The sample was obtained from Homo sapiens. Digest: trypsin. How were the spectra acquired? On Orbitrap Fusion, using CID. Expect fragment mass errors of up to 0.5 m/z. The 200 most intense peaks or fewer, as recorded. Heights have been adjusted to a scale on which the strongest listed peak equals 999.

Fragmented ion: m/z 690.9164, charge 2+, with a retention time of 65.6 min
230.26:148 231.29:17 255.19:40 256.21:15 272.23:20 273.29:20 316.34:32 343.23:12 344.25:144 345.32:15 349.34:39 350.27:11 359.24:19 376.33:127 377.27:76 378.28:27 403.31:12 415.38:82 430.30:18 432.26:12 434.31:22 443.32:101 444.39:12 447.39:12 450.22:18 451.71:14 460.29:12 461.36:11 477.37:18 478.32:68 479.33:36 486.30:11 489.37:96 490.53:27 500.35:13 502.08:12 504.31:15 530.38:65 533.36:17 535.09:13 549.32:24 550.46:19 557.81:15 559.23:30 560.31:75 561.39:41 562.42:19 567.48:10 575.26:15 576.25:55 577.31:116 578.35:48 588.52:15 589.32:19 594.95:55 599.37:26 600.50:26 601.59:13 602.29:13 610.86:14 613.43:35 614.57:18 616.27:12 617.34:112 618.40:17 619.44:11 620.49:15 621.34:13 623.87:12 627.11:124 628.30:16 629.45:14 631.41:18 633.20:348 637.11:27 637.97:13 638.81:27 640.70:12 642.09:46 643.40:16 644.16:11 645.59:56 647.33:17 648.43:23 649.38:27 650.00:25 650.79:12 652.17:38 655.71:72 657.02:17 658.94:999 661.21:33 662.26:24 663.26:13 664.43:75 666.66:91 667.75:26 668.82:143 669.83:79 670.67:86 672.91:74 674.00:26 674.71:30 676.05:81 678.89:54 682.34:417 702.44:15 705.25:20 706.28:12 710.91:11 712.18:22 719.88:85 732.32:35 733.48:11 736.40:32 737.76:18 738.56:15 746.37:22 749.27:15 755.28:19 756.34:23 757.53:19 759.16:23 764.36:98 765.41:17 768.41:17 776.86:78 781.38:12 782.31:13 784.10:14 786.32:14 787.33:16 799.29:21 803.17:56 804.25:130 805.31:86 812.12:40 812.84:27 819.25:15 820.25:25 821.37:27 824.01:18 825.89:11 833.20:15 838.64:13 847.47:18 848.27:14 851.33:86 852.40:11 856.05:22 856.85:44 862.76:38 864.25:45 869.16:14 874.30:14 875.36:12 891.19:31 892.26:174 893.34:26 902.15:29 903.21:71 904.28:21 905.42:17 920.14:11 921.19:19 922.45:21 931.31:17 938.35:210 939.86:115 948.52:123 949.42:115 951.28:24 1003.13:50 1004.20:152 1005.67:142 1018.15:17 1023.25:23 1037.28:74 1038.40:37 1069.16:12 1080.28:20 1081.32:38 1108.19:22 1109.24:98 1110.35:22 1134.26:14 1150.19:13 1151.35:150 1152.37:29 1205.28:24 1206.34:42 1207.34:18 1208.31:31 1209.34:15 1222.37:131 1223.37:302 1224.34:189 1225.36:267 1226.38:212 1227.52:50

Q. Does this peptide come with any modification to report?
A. Yep: a TMT 6/10/11-plex tag on the N-terminus and a TMT 6/10/11-plex tag on K8.

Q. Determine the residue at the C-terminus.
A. Lysine (K).

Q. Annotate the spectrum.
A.
mz,ion
316.34,a1
344.25,b1
376.33,y1
415.38,a2
443.32,b2
444.39,b2 M+1
489.37,y2
490.53,y2 M+1
530.38,b3
617.34,y3 or b4
682.34,precursor-H2O^2+
764.36,b5 or y4
851.33,y5
852.40,y5 M+1
892.26,b6
893.34,b6 M+1
938.35,y6
1005.67,b7

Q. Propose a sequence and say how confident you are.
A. [TMT6plex]-NVSSFQLK[TMT6plex] 0.99